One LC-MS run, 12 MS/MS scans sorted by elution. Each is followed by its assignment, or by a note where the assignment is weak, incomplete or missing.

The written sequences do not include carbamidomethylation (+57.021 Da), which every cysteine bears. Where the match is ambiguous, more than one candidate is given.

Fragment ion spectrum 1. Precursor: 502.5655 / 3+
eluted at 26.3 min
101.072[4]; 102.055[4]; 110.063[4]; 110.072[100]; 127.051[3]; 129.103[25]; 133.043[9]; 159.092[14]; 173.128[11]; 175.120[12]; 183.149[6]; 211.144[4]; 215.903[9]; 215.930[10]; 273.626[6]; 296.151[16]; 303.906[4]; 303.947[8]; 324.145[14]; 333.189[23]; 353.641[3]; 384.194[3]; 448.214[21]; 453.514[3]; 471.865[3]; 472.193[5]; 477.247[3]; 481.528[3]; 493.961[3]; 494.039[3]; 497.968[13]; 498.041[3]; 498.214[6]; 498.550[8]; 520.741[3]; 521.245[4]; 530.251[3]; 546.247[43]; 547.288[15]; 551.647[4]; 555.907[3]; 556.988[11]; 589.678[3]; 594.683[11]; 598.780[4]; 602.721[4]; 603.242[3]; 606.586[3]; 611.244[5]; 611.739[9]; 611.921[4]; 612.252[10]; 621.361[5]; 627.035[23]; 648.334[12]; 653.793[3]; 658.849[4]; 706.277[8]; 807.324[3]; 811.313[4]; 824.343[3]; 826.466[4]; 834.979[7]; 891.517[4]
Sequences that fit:
* LKEEQATCPNCR, strong
Calculated mass: 1504.6762 Da
Explained intensity: 16%
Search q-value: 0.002
Ions assigned: 175.120 [y1], 546.247 [y4], 273.626 [y4 2+], 706.277 [y5], 353.641 [y5 2+], 807.324 [y6], 520.741 [b9-NH3 2+], 101.072 [imm. Q], 102.055 [imm. E], 133.043 [imm. C(cam)]

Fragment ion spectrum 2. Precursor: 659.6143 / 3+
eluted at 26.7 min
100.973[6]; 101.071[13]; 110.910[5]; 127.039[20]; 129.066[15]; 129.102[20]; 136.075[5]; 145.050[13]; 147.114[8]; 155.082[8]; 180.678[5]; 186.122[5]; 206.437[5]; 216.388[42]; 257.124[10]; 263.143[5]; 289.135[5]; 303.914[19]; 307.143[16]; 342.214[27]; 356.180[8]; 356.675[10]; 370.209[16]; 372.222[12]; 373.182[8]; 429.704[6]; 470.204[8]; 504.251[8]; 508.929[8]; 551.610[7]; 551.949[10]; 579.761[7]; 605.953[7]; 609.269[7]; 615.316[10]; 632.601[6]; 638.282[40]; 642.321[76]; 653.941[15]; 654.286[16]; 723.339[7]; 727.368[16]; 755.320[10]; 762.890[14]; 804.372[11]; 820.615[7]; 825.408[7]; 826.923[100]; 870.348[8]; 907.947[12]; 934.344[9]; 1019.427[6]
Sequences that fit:
* RSENKNEGQDAM[Oxidation]MYCK, weak
* RSENKNEGQDAMM[Oxidation]YCK, very weak
Ions assigned for the leading candidate: 147.114 [y1], 307.143 [y2], 470.204 [y3], 934.344 [y7], 373.182 [b3], 615.316 [b5], 429.704 [b7 2+], 579.761 [b10 2+], 129.102 [y1-H2O], 289.135 [y2-H2O], 755.320 [y6-CH4SO], 870.348 [y7-CH4SO], 356.180 [b6-H2O 2+], 356.675 [b6-NH3 2+], 638.282 [parent-CH4SO 3+], 653.941 [parent-NH3 3+], 101.071 [imm. Q], 136.075 [imm. Y]

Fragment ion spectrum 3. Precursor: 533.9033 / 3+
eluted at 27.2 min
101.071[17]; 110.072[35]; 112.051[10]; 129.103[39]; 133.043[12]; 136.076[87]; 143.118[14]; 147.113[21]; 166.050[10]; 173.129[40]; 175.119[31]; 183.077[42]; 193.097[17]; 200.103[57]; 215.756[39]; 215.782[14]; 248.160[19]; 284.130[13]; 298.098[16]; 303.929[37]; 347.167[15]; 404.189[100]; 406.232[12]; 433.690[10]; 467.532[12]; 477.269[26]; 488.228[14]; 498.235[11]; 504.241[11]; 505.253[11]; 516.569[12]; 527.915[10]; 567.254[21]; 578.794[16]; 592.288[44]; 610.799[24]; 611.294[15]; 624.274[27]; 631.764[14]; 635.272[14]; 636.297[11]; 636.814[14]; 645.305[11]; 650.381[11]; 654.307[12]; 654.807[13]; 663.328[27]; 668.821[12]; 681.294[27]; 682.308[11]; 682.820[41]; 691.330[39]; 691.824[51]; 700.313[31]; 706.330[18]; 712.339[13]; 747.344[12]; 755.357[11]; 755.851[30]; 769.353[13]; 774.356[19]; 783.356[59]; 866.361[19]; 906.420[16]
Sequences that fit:
* SLHCHVCNSCVAR, very strong
Calculated mass: 1598.6864 Da
Explained intensity: 17%
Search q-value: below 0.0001
Ions assigned: 175.119 [y1], 505.253 [y4], 592.288 [y5], 706.330 [y6], 866.361 [y7], 631.764 [y10 2+], 635.272 [b5], 488.228 [y4-NH3], 173.129 [a2], 110.072 [imm. H], 133.043 [imm. C(cam)]

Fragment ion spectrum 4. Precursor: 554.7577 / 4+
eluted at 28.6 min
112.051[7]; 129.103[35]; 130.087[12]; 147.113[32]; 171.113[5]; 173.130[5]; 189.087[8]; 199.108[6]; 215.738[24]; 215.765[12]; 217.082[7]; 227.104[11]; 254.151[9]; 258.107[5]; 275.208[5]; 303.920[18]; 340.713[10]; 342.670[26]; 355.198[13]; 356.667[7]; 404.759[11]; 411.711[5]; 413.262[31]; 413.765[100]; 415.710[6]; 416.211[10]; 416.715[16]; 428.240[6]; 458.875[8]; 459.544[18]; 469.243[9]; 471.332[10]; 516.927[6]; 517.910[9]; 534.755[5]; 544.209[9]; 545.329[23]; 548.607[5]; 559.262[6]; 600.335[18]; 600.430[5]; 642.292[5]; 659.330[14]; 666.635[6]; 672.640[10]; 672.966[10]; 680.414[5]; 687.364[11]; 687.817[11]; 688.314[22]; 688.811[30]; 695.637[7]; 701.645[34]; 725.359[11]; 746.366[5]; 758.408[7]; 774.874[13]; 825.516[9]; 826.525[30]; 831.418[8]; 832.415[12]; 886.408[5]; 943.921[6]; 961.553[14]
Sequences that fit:
* ISEDETERNGDDGTHDKGLK, strong
Calculated mass: 2214.9989 Da
Explained intensity: 18%
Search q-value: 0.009
Ions assigned: 147.113 [y1], 428.240 [y8 2+], 886.408 [y16 2+], 943.921 [y17 2+], 672.640 [y18 3+], 701.645 [y19 3+], 129.103 [y1-H2O], 130.087 [y1-NH3], 534.755 [y10-NH3 2+], 173.130 [a2]

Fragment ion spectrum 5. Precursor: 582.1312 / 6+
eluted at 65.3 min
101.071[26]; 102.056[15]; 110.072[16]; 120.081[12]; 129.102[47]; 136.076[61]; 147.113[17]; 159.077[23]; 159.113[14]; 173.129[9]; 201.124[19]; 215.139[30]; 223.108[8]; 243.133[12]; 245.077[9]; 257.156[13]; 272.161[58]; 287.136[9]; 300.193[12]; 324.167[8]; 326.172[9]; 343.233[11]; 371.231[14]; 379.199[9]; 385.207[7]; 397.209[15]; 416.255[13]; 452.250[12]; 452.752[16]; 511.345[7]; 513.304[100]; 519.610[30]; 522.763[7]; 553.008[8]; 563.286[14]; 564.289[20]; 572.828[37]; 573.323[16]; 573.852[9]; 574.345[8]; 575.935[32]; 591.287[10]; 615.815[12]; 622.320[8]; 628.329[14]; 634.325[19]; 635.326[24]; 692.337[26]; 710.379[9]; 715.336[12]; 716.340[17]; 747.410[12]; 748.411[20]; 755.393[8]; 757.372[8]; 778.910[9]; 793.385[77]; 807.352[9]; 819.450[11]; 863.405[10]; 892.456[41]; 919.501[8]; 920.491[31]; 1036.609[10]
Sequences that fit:
* TGQPMIHIYLDKETGKPKGDATVSYEDPPTAK, strong
Calculated mass: 3486.7341 Da
Explained intensity: 39%
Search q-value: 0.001
Ions assigned: 147.113 [y1], 416.255 [y4], 513.304 [y5], 257.156 [y5 2+], 628.329 [y6], 757.372 [y7], 159.077 [b2], 287.136 [b3], 635.326 [b11 2+], 129.102 [y1-H2O], 201.124 [y2-NH3], 272.161 [internal ATV], 755.393 [internal PMIHIY], 101.071 [imm. Q], 102.056 [imm. E], 110.072 [imm. H], 136.076 [imm. Y]
Probably mixed in: EITALAPSTMK [z=2] - 243.133 [b2], 379.199 [y3], 563.286 [y5], 634.325 [y6], 747.410 [y7]

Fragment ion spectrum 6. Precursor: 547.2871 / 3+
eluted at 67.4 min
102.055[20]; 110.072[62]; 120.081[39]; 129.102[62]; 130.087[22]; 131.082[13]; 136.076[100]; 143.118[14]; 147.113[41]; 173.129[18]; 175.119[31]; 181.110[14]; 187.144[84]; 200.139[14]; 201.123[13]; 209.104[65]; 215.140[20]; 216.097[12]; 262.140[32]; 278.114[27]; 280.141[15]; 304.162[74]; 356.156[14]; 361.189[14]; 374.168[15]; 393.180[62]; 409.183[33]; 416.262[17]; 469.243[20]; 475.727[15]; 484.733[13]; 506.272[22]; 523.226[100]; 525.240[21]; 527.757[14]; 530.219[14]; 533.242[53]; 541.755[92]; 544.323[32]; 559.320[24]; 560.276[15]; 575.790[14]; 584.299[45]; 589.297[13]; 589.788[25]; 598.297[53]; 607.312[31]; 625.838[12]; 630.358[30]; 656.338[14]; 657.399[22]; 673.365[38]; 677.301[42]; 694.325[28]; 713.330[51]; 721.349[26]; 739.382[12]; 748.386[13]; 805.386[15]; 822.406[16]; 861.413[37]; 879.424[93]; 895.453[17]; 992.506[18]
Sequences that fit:
* TSHQALESELQQLR, strong
Calculated mass: 1638.8325 Da
Explained intensity: 10%
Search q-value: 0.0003
Ions assigned: 175.119 [y1], 416.262 [y3], 544.323 [y4], 657.399 [y5], 525.240 [b5], 102.055 [imm. E], 110.072 [imm. H]
Probably mixed in: HAAENPGKYNILGTNTIMDK [z=4] - 147.113 [y1], 209.104 [b2], 262.140 [y2], 280.141 [b3], 393.180 [y3], 409.183 [b4], 523.226 [b5], 607.312 [y5], 677.301 [b7], 822.406 [y7], 879.424 [y8], 992.506 [y9]

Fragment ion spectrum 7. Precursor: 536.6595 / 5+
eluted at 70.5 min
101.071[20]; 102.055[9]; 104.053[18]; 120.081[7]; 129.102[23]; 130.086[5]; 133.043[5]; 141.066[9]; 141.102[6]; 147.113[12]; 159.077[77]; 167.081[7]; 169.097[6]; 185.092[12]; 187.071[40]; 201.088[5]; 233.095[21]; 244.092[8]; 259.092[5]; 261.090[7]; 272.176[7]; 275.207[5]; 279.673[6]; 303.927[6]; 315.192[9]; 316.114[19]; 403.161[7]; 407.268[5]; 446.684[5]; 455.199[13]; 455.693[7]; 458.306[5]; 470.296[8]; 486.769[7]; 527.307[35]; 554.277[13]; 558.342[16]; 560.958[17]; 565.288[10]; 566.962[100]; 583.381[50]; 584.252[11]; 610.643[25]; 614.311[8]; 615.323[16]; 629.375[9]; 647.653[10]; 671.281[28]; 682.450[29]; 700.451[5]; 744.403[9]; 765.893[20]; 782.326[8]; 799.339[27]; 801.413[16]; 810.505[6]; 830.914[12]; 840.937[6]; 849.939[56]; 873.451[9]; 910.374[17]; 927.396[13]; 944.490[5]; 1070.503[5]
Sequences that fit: no reliable match
Seems to contain ions of: DAEMPATEKDLAEDAPWKK [z=4] - 147.113 [y1], 187.071 [b2], 275.207 [y2], 316.114 [b3], 558.342 [y4], 629.375 [y5], 744.403 [y6], 873.451 [y7]

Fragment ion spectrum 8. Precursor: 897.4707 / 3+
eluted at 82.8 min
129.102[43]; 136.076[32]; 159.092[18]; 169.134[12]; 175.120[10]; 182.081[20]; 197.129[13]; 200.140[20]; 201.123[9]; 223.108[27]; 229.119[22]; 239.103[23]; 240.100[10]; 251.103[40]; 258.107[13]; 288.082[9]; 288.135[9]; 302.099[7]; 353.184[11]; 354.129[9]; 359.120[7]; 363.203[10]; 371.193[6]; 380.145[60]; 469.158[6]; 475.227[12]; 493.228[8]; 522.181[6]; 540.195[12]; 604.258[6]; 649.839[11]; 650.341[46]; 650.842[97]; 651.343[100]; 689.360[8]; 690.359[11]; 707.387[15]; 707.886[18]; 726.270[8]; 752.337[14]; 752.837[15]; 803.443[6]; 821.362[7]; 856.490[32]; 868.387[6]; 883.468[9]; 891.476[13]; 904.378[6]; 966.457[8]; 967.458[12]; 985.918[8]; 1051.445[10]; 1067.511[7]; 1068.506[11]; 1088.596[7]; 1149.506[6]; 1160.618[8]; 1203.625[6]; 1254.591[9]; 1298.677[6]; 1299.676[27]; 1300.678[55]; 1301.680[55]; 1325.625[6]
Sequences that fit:
* EQLAQQQVHVEMDVAKPDLTAALR, weak
Ions assigned: 175.120 [y1], 856.490 [y8], 883.468 [y16 2+], 1160.618 [y21 2+], 258.107 [b2], 371.193 [b3], 240.100 [b2-H2O], 353.184 [b3-H2O], 891.476 [parent-H2O 3+]
Probably mixed in: AKYPDYEVTWADDGY [z=2] - 182.081 [y1], 200.140 [b2], 239.103 [y2], 354.129 [y3], 363.203 [b3], 469.158 [y4], 540.195 [y5], 726.270 [y6], 966.457 [b8], 1067.511 [b9]

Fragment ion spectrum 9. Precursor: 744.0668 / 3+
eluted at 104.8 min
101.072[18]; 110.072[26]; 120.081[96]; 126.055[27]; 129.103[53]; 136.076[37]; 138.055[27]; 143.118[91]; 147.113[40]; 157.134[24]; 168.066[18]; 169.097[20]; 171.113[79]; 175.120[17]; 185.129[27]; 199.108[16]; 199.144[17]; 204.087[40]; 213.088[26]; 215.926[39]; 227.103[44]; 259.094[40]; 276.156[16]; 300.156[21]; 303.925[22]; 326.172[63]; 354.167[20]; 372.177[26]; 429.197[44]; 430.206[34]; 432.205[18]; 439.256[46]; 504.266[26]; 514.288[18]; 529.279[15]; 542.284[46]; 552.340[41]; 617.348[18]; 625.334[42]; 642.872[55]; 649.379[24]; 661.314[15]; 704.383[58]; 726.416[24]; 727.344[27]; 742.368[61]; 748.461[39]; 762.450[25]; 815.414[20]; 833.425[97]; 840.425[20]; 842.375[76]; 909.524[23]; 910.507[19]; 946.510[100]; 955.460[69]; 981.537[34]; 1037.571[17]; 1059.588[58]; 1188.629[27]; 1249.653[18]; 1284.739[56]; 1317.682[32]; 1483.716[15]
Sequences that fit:
* IAGQLKDPGTPDQFLQNFLK, strong
Calculated mass: 2229.1794 Da
Explained intensity: 19%
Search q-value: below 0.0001
Ions assigned: 147.113 [y1], 762.450 [y6], 909.524 [y7], 1037.571 [y8], 1249.653 [y10], 625.334 [y10 2+], 185.129 [b2], 726.416 [b7], 981.537 [b10], 129.103 [y1-H2O], 157.134 [a2], 101.072 [imm. Q], 120.081 [imm. F]

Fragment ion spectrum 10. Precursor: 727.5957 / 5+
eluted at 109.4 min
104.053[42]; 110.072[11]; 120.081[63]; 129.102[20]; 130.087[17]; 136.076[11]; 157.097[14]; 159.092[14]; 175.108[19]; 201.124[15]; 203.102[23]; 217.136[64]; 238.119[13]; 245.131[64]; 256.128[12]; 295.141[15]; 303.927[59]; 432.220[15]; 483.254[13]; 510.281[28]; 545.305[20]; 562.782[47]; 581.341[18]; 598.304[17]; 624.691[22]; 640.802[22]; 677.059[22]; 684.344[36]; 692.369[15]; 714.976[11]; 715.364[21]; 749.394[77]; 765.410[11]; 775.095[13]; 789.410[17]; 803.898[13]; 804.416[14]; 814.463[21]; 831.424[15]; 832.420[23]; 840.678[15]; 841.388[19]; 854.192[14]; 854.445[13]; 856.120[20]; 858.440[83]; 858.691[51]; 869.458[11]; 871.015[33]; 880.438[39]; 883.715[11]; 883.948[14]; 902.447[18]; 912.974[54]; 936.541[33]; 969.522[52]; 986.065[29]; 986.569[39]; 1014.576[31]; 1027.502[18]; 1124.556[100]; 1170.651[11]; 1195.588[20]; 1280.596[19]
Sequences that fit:
* KSQFRLPFKPTTPVIMVGPGTGVAPFMGFIQER, strong
Calculated mass: 3632.9364 Da
Explained intensity: 56%
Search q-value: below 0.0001
Ions assigned: 432.220 [y3], 545.305 [y4], 692.369 [y5], 749.394 [y6], 880.438 [y7], 1027.502 [y8], 1124.556 [y9], 562.782 [y9 2+], 1195.588 [y10], 598.304 [y10 2+], 803.898 [y15 2+], 832.420 [y16 2+], 814.463 [b14 2+], 871.015 [b15 2+], 936.541 [b16 2+], 624.691 [b16 3+], 986.065 [b17 2+], 1014.576 [b18 2+], 1170.651 [b22 2+], 986.569 [b8-H2O], 129.102 [internal VG-CO], 157.097 [internal VG], 175.108 [internal TT-CO], 203.102 [internal TT], 217.136 [internal IM-CO], 238.119 [internal PGT-H2O], 245.131 [internal IM], 256.128 [internal PGT], 483.254 [internal PGTGVA], 104.053 [imm. M], 120.081 [imm. F]

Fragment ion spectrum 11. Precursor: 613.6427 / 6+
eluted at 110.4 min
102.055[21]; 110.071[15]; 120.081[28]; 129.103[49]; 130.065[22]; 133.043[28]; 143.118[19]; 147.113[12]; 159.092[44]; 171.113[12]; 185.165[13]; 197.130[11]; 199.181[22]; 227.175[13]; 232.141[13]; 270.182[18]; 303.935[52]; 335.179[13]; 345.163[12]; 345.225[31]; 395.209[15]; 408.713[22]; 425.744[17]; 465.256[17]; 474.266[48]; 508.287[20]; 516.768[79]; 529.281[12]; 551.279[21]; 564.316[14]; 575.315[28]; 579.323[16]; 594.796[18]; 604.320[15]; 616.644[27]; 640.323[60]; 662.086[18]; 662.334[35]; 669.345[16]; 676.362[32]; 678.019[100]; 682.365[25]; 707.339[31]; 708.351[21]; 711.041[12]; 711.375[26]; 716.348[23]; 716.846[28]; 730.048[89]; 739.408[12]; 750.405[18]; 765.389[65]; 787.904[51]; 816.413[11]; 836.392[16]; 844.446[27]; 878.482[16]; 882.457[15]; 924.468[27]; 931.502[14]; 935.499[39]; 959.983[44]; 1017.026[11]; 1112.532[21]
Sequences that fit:
* IRFHDFLGDSWGILFSHPRDFTPVCTTELGR, strong
Calculated mass: 3675.8045 Da
Explained intensity: 35%
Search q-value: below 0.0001
Ions assigned: 232.141 [y2], 345.225 [y3], 474.266 [y4], 575.315 [y5], 676.362 [y6], 836.392 [y7], 516.768 [y9 2+], 669.345 [b5], 335.179 [b5 2+], 816.413 [b6], 408.713 [b6 2+], 465.256 [b7 2+], 551.279 [b9 2+], 594.796 [b10 2+], 716.348 [b12 2+], 882.457 [b22 3+], 707.339 [b12-H2O 2+], 102.055 [imm. E], 110.071 [imm. H], 120.081 [imm. F], 133.043 [imm. C(cam)], 159.092 [imm. W], 716.846 [b12 2+ 13C]
Probably mixed in: VSHALAEGLGVIACIGEKLDEREAGITEK [z=5] - 147.113 [y1], 508.287 [b5], 579.323 [b6], 765.389 [b8], 935.499 [b10]

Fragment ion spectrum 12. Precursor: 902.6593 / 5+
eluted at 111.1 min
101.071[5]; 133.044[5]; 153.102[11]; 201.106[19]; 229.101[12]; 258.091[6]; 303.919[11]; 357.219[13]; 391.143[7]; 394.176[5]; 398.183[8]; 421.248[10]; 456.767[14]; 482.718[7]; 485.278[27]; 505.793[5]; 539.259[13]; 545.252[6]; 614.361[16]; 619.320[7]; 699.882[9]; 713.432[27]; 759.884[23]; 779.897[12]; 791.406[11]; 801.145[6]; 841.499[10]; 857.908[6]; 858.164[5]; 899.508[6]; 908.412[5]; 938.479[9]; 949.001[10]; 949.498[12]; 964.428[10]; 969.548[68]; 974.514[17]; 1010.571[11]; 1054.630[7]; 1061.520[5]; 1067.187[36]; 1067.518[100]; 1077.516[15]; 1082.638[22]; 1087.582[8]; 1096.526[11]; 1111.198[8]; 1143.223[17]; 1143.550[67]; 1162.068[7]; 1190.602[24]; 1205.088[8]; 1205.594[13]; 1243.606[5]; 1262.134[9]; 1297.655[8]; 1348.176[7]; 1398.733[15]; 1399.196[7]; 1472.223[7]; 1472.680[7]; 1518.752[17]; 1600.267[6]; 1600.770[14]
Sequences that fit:
* RVISTGVQAGIPMPCFTTALSFYDGYRHEMLPANLIQAQR, strong
Calculated mass: 4508.2556 Da
Explained intensity: 57%
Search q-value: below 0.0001
Ions assigned: 1010.571 [y9], 505.793 [y9 2+], 949.001 [y16 2+], 1205.088 [y20 2+], 1600.267 [y27 2+], 1067.187 [y27 3+], 1143.223 [y29 3+], 614.361 [b6], 713.432 [b7], 357.219 [b7 2+], 841.499 [b8], 421.248 [b8 2+], 456.767 [b9 2+], 969.548 [b10], 485.278 [b10 2+], 1082.638 [b11], 101.071 [imm. Q], 133.044 [imm. C(cam)], 949.498 [y16 2+ 13C], 1067.518 [y27 3+ 13C], 1143.550 [y29 3+ 13C], 1205.594 [y20 2+ 13C], 1600.770 [y27 2+ 13C]

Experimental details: The sample originates from Mus musculus. Sample conditions: genotype: wild type; health: healthy. The peptides result from digestion with trypsin. Data were collected with HCD fragmentation on Q Exactive HF-X.